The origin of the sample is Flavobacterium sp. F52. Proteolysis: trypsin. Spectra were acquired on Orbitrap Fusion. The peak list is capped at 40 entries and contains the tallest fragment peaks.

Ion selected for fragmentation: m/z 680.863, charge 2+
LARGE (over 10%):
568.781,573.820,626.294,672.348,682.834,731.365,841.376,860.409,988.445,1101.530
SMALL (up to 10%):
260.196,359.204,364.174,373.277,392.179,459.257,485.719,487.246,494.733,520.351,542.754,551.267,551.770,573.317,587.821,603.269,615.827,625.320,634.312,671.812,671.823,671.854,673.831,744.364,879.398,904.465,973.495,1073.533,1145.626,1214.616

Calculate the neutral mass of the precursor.
It is 1359.711 Da, since (m/z − 1.00728) × 2 gives that value.

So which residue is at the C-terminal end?
Residue: lysine (K).

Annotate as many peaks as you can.
260.196 [y2]; 373.277 [y3]; 520.351 [y4]; 1145.626 [y9]; 573.317 [y9^2]; 841.376 [b7]; 988.445 [b8]; 1101.530 [b9]; 551.267 [b9^2]; 1214.616 [b10]; 485.719 [b8-H2O^2]; 542.754 [b9-NH3^2]; 1073.533 [a9]; 671.854 [p-H2O^2]; 672.348 [p-NH3^2]; 551.770 [b9^2 iso1]; 573.820 [y9^2 iso1]

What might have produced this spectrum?
1. NTPDRQEFIIK (0.99)

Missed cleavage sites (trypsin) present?
Missed sites: 1, after R5.

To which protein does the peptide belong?
DNA topoisomerase (ATP-hydrolyzing) (EJB19_08465, A0AA94EZU8, Flavobacterium columnare), residues 596 to 606 (shared; other genes: 3).